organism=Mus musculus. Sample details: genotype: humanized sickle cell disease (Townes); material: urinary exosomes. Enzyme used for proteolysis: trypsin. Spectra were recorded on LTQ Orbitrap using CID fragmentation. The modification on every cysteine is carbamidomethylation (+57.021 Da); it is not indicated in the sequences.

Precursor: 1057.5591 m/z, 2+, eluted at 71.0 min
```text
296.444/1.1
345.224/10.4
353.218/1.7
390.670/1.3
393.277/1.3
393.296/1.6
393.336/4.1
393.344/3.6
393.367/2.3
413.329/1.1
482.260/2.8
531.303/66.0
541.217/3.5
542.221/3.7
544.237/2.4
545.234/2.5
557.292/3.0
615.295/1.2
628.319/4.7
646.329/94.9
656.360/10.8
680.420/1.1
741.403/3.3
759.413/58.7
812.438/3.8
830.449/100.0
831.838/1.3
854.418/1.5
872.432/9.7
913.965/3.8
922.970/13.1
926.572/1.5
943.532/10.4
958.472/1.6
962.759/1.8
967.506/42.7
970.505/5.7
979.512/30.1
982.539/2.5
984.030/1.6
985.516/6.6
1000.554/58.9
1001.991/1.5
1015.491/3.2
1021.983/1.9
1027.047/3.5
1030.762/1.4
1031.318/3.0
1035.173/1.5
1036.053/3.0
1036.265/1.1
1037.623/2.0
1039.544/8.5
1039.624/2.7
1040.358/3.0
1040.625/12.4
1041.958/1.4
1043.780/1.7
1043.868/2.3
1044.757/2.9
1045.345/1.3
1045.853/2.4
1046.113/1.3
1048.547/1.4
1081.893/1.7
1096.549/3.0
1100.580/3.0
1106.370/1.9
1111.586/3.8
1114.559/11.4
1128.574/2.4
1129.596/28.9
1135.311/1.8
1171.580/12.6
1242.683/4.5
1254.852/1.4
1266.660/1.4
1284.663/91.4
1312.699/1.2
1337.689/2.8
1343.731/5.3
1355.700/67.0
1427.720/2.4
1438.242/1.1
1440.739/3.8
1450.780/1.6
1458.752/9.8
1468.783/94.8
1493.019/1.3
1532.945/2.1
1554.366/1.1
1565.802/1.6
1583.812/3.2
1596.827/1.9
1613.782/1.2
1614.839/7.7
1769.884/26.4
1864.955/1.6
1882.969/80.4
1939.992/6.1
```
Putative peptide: [Carbamyl]-LITEGVDTLEGLALDWIGR
ID confidence: 0.90
Alternatives: none
PTMs: carbamylation on the N-terminus; Calculated monoisotopic mass: 2113.1055 Da; Bonds covered: 17 of 18; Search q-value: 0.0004; Neutral mass: 2113.104 Da
Matched peaks: 830.45 y7; 646.33 y5; 1468.78 b14; 1284.66 b12; 1882.97 b17; 1355.70 b13; 531.30 y4; 1000.55 y9; 759.41 y6; 967.51 b9-18; 979.51 y18^2; 1129.60 y10; 1769.88 b16; 922.97 y17^2; 1171.58 b11; 1114.56 b10; 656.36 b6; 345.22 y3; 943.53 y8; 1458.75 y13; 872.43 b8; 1614.84 y15; 985.52 b9; 1939.99 b18; 970.51 y18-18^2; 1343.73 y12; 628.32 y5-18; 1242.68 y11; 1111.59 y10-18; 913.97 y17-18^2; 812.44 y7-18; 1440.74 y13-18; 741.40 y6-18; 1583.81 b15; 1096.55 b10-18; 557.29 b5; 482.26 b4-18; 1337.69 b13-18; 982.54 y9-18; 1596.83 y15-18; 353.22 b3-18; 1864.96 b17-18; 1565.80 b15-18; 1450.78 b14-18; 854.42 b8-18; 1266.66 b12-18; 1048.55 prec-18^2